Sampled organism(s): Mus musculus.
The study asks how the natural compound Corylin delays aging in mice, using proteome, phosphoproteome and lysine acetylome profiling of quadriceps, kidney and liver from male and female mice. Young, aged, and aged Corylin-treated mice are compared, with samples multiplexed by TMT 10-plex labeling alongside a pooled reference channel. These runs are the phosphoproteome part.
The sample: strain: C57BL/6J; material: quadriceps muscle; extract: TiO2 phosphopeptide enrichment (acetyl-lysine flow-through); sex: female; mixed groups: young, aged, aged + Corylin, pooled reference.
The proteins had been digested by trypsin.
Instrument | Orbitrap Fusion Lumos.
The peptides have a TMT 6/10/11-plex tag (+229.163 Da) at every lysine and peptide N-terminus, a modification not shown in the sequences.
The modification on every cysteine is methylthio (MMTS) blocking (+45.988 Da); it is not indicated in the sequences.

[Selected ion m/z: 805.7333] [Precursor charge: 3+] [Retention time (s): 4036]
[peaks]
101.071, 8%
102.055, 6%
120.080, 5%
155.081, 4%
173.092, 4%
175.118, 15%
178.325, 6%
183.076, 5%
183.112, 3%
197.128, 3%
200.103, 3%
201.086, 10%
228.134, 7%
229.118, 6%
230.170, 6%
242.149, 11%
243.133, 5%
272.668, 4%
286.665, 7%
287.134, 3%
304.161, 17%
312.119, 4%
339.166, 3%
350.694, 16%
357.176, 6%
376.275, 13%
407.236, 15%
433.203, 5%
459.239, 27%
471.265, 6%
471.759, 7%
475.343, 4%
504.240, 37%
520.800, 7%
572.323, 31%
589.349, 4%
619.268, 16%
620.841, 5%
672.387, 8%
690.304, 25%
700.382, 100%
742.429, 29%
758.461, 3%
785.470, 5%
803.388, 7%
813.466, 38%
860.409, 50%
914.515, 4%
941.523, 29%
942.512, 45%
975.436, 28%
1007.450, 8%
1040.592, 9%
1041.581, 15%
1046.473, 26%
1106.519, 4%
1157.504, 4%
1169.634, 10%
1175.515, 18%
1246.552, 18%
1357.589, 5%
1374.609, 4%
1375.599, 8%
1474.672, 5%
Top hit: NDLQLQVQ[Deamidated]AEADGLADAEER
Certainty: very likely, 95%
Alternatives: n/a
Modifications: deamidation on Q8
Molecular formula: C97[13C]4H164N27[15N]O40
Monoisotopic mass: 2414.1764 Da
Error: +0.7 ppm
Source protein: Myosin-4 (Myh4, Q5SX39)
Residues: 889-908
Species: Mus musculus
Observed mass: 2414.178 Da
Order taken from the database: N1-D2
Peaks accounted for: 101.071 Imm-Q, 102.055 Imm-E, 173.092 internal-Q[Deamidated]A-CO, 175.118 y1+, 201.086 internal-Q[Deamidated]A, 228.134 internal-QV, 229.118 internal-DL, 230.170 whole tag, 242.149 internal-LQ, 287.134 y2-NH3+, 304.161 y2+, 357.176 internal-DLQ, 433.203 y3+, 459.239 b2+, 504.240 y4+, 572.323 b3+, 619.268 y5+, 672.387 a4+, 690.304 y6+, 700.382 b4+, 785.470 a5+, 803.388 y7+, 813.466 b5+, 860.409 y8+, 941.523 b6+, 975.436 y9+, 1040.592 b7+, 1046.473 y10+, 1157.504 y11-H2O+, 1169.634 b8+, 1175.515 y11+, 1246.552 y12+, 1357.589 y13-H2O+, 1375.599 y13+, 1474.672 y14+